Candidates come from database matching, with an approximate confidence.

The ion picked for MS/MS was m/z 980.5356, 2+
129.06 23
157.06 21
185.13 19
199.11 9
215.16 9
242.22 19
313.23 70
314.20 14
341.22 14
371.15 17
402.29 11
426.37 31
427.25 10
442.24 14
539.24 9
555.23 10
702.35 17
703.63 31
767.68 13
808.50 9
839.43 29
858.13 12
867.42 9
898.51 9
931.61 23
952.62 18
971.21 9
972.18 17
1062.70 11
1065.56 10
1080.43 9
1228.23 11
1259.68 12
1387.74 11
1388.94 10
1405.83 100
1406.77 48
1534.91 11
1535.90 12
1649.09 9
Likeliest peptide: AIQLEPDQIIHYHGVVK - 99%
PTMs: none; Intensity explained: 70%; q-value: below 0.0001; Protein: Serine/threonine-protein kinase ATR (ATR, Q13535); Position in protein: 1725-1741; Taxon: Homo sapiens; Order not shown by the fragments: A1-I2, P6-Q8, V16-K17
Ions assigned: 129.06 [y1-18] | 157.06 [a2] | 185.13 [b2] | 313.23 [b3] | 402.29 [y4] | 426.37 [b4] | 427.25 [b4+i] | 539.24 [y5] | 555.23 [b5] | 702.35 [y6] | 703.63 [y12(2+)] | 808.50 [b14(2+)] | 839.43 [y7] | 858.13 [b15(2+)] | 952.62 [y8] | 1065.56 [y9] | 1387.74 [y12-18] | 1388.94 [y12-18+i] | 1405.83 [y12] | 1406.77 [y12+i] | 1534.91 [y13] | 1535.90 [y13+i]

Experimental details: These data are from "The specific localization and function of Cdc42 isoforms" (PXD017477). The sample was sourced from Homo sapiens. GFP-Trap pull-down from transfected HEK cell lysates, on-bead trypsin/LysC digestion, C18 StageTip desalting; nanoLC C18 50 cm, 100 min gradient, Orbitrap Fusion with HCD and ion-trap MS/MS; Sequest HT/Proteome Discoverer search results (.msf). Proteins were cut into peptides with trypsin. Acquisition: HCD on Orbitrap Fusion. Fragments were measured at unit resolution, so match them within 0.5 m/z.